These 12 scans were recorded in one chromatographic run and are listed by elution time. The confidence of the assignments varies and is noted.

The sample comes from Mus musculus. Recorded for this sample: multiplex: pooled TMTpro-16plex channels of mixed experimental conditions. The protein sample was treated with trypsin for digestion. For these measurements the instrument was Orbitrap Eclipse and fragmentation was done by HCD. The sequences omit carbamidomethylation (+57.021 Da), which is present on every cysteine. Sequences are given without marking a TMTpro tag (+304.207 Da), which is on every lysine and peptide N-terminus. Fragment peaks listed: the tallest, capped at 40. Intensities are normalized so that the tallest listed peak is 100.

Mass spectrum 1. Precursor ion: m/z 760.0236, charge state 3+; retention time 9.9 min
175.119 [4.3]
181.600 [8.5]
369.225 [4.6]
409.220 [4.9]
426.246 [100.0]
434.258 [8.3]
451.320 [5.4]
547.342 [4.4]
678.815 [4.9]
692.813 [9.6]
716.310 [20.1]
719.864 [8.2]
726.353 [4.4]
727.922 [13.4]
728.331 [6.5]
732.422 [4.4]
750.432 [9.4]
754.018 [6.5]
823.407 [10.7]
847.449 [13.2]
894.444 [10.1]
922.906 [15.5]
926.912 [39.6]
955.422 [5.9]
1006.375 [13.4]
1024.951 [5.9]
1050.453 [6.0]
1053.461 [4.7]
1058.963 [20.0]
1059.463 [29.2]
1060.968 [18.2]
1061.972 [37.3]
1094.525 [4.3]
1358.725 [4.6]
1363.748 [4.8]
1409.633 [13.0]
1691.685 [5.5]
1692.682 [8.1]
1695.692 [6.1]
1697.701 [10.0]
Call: ELGQDGEEAEAPGAGDGPPR plus a sodium ion in place of a proton (+21.982 Da), site not determined, 0.90
Organism: Mus musculus
Annotation:
175.119: y(1)
369.225: y(3)
409.220: y(4)-NH3
426.246: y(4)
434.258: b(1)
547.342: b(2)
716.310: y(15) 2+
726.353: y(8)
732.422: b(4)
754.018: prec-H2O 3+
823.407: y(9)
847.449: b(5)
894.444: y(10)
922.906: y(19) 2+
1094.525: y(12)

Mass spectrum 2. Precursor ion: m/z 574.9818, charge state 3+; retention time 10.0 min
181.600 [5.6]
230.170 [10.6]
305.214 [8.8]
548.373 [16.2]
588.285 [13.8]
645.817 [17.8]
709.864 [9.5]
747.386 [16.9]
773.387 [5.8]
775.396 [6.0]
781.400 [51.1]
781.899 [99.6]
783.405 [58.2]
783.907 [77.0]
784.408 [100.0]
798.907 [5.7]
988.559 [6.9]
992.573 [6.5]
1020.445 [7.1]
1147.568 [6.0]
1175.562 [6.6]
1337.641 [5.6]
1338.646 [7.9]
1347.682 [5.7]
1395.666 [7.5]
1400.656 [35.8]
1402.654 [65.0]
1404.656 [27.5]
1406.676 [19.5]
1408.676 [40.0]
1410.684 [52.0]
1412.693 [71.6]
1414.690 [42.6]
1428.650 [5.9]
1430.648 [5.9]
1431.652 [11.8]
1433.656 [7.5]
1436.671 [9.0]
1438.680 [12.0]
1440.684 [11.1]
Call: no reliable match

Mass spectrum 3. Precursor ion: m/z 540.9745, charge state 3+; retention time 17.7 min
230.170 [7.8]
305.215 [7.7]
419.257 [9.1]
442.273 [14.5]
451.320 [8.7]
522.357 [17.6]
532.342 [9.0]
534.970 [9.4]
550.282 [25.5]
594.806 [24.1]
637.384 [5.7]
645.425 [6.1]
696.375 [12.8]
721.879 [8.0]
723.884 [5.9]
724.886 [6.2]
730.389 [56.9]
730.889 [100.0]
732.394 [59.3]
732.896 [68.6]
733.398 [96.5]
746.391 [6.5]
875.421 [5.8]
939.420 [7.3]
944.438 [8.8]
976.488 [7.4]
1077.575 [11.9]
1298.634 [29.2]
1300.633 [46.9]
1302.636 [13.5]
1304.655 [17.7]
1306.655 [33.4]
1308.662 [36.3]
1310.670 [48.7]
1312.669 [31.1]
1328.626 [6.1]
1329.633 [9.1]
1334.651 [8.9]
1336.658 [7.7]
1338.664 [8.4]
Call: NIISTEDAK + a sodium ion in place of a proton (+21.982 Da) (site open), 0.40
Annotation:
305.215: intact tag
419.257: b(1)
451.320: y(1)
522.357: y(2)
532.342: b(2)
534.970: prec-H2O 3+
637.384: y(3)
645.425: b(3)
976.488: y(6)

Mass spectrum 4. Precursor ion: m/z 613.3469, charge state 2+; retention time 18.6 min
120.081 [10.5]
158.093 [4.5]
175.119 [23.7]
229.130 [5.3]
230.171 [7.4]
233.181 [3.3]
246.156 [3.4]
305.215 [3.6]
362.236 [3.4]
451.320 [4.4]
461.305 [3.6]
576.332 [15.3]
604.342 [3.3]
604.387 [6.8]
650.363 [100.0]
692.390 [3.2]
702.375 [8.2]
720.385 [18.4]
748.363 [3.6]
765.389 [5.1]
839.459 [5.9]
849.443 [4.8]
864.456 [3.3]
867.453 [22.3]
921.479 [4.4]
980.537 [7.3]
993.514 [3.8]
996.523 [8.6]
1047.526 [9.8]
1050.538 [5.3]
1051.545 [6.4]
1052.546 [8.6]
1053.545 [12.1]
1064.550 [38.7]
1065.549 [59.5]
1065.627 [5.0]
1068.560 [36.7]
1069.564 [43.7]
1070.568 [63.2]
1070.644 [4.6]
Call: GVDGSFLAR, 0.99
Formula: C48[13C]7H89N13[15N]2O16; Calculated mass: 1224.6787 Da; Intensity explained: 44%; Bonds covered: 7 of 8; Organism: Mus musculus
Annotation:
120.081: F immonium
158.093: y(1)-NH3
175.119: y(1)
229.130: y(2)-NH3
246.156: y(2)
305.215: intact tag
362.236: b(1)
461.305: b(2)
576.332: b(3)
604.342: prec-H2O 2+
650.363: y(6)
692.390: a(5)
702.375: b(5)-H2O
720.385: b(5)
748.363: y(7)-NH3
765.389: y(7)
839.459: a(6)
849.443: b(6)-H2O
864.456: y(8)
867.453: b(6)
980.537: b(7)

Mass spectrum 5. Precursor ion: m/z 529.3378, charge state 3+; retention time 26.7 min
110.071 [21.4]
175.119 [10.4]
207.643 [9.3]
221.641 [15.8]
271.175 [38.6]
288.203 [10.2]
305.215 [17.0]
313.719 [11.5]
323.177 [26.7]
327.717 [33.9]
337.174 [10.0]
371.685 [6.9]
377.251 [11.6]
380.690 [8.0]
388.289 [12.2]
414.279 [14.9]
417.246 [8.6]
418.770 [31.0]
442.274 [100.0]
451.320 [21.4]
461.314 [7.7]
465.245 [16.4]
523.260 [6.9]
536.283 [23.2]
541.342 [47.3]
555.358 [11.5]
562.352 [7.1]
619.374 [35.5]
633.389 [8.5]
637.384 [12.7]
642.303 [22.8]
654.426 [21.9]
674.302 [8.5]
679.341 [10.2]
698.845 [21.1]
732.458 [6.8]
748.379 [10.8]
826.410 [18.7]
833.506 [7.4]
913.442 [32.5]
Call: HVLVTLGE[Dehydrated]K, 0.55; HVLVT[Dehydrated]LGEK, 0.35
The doubt is over which residue is modified.
Organism: Mus musculus
Annotation for the first candidate:
110.071: H immonium
221.641: b(1) 2+
271.175: b(2) 2+
305.215: intact tag
327.717: b(3) 2+
377.251: b(4) 2+
414.279: a(1)
418.770: b(5)-H2O 2+
442.274: b(1)
451.320: y(1)
541.342: b(2)
562.352: y(2)
619.374: y(3)
654.426: b(3)
732.458: y(4)
833.506: y(5)

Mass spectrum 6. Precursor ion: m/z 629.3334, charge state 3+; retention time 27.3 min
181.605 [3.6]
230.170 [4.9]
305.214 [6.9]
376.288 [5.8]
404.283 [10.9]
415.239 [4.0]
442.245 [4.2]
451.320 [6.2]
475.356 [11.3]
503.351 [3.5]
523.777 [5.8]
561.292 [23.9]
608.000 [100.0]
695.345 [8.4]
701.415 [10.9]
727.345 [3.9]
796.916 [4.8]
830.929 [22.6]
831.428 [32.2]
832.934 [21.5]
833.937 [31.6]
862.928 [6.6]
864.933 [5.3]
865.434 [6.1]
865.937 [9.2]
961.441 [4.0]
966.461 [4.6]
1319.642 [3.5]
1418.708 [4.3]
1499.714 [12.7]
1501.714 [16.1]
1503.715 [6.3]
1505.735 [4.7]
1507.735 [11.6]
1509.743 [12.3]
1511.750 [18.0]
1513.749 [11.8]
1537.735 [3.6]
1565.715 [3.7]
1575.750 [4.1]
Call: VVM[Oxidation]DYENLEK plus a sodium ion in place of a proton (+21.982 Da), site not determined, 0.30
Annotation:
305.214: intact tag
376.288: a(1)
404.283: b(1)
451.320: y(1)
475.356: a(2)
503.351: b(2)
561.292: y(6) 2+
608.000: prec-CH4SO 3+
701.415: b(4)-CH4SO
1319.642: y(8)-CH4SO
1418.708: y(9)-CH4SO

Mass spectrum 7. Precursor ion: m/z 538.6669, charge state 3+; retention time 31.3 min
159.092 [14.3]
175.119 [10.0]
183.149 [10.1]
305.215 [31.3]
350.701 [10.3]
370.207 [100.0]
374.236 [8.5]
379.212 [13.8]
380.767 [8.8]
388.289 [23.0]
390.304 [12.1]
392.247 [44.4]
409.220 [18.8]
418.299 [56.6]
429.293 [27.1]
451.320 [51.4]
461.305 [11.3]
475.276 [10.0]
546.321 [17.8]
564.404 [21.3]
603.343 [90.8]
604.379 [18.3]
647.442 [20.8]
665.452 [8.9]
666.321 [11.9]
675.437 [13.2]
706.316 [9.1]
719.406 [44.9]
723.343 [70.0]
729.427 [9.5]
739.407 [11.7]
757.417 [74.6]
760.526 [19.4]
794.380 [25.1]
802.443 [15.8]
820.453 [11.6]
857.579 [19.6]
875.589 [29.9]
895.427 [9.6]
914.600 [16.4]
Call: SPGGPGPLT[Dehydrated]LK, 0.75
Annotation:
305.215: intact tag
380.767: y(4) 2+
392.247: b(1)
429.293: y(5) 2+
451.320: y(1)
461.305: a(2)
546.321: b(3)
564.404: y(2)
603.343: b(4)
647.442: y(3)
729.427: a(6)
739.407: b(6)-H2O
757.417: b(6)
760.526: y(4)
857.579: y(5)
914.600: y(6)

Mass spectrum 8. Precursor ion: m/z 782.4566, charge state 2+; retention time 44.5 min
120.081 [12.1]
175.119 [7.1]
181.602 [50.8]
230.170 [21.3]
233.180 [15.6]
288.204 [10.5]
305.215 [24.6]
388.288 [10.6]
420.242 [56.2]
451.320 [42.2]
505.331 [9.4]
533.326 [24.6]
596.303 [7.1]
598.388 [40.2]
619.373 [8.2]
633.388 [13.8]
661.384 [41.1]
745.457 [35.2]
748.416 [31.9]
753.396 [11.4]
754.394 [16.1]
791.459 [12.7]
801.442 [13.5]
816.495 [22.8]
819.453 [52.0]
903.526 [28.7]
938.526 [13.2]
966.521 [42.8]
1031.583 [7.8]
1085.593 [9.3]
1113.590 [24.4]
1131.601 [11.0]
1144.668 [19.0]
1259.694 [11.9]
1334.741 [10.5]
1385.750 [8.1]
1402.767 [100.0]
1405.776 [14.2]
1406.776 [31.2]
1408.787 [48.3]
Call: DLQSAFFK, 0.99
Formula: C61[13C]14H116N12[15N]4O19; Calculated mass: 1562.8954 Da; Intensity explained: 59%; Bonds covered: 7 of 7; Organism: Mus musculus
Annotation:
120.081: F immonium
305.215: intact tag
420.242: b(1)
451.320: y(1)
505.331: a(2)
533.326: b(2)
598.388: y(2)
633.388: a(3)
661.384: b(3)
745.457: y(3)
748.416: b(4)
791.459: a(5)
801.442: b(5)-H2O
816.495: y(4)
819.453: b(5)
903.526: y(5)
938.526: a(6)
966.521: b(6)
1031.583: y(6)
1085.593: a(7)
1113.590: b(7)
1144.668: y(7)

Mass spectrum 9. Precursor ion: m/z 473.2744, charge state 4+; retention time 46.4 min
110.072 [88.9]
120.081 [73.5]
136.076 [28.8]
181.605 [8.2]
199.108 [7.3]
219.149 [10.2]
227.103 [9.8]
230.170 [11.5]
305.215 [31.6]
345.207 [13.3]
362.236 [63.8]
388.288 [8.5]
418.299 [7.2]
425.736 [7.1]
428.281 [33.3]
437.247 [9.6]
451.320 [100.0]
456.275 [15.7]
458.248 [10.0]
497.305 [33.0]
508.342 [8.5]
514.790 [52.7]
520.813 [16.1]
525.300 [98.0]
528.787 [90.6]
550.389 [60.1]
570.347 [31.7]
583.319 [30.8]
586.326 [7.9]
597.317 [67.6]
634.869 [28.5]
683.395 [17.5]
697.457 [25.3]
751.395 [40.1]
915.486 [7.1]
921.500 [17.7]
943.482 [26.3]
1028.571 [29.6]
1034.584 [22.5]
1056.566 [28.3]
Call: none found

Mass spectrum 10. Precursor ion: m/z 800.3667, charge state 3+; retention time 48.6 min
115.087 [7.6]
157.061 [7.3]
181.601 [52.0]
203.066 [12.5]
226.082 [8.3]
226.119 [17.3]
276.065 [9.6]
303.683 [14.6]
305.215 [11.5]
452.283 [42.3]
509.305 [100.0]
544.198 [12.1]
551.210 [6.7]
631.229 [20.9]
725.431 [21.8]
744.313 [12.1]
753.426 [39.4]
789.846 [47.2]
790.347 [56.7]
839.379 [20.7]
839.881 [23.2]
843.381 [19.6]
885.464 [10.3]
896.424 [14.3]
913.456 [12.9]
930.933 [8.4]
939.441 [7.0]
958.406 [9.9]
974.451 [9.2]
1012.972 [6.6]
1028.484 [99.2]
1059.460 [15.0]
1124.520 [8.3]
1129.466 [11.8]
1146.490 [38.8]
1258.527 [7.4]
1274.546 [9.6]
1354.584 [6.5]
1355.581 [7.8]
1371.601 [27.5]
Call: none found

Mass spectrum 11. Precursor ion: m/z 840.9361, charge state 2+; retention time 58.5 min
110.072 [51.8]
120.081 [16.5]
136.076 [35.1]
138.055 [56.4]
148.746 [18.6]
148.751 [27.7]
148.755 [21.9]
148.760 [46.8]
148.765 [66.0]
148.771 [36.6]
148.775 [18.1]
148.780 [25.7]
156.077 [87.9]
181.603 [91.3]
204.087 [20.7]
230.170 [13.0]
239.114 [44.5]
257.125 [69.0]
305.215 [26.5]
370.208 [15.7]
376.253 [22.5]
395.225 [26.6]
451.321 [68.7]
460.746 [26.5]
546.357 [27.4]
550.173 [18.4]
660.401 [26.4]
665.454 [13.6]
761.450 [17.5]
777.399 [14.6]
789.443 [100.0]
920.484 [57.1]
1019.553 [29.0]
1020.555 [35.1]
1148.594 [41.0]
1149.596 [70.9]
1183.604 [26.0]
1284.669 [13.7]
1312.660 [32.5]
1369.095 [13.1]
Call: AGLNEMVEYITH, 0.99
Formula: C68[13C]7H118N16[15N]2O23S; Calculated mass: 1679.8513 Da; Intensity explained: 47%; Bonds covered: 10 of 11; Organism: Mus musculus
Annotation:
110.072: H immonium
136.076: Y immonium
156.077: y(1)
239.114: y(2)-H2O
257.125: y(2)
305.215: intact tag
370.208: y(3)
376.253: b(1)
546.357: b(3)
660.401: b(4)
761.450: a(5)
789.443: b(5)
920.484: b(6)
1019.553: b(7)
1020.555: b(7) 13C
1148.594: b(8)

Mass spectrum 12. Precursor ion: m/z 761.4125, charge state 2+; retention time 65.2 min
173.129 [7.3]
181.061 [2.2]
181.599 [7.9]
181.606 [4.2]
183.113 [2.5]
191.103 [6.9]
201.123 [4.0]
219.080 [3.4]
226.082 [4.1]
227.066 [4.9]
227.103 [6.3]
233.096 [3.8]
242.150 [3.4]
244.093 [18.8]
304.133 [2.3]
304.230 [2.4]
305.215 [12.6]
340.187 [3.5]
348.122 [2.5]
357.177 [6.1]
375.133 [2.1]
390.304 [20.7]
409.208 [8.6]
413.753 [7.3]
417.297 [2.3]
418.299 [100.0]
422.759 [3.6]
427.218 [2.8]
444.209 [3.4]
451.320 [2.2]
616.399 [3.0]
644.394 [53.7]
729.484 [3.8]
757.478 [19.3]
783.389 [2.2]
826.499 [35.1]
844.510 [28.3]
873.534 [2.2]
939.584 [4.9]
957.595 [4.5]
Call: IPEISIQDMTA, 0.99
Formula: C60[13C]7H113N13[15N]2O22S; Calculated mass: 1520.8081 Da; Intensity explained: 86%; Bonds covered: 6 of 10; Organism: Mus musculus
Annotation:
173.129: int. IS-CO
183.113: int. IS-H2O
191.103: y(2)
201.123: int. IS
227.103: int. PE
233.096: int. MT
242.150: int. IQ
244.093: int. QD
304.133: y(3)-H2O
305.215: intact tag
340.187: int. PEI
348.122: int. DMT
357.177: int. IQD
375.133: int. QDM
390.304: a(1)
418.299: b(1)
427.218: int. PEIS
444.209: int. SIQD
616.399: a(3)
644.394: b(3)
729.484: a(4)
757.478: b(4)
826.499: b(5)-H2O
844.510: b(5)
939.584: b(6)-H2O
957.595: b(6)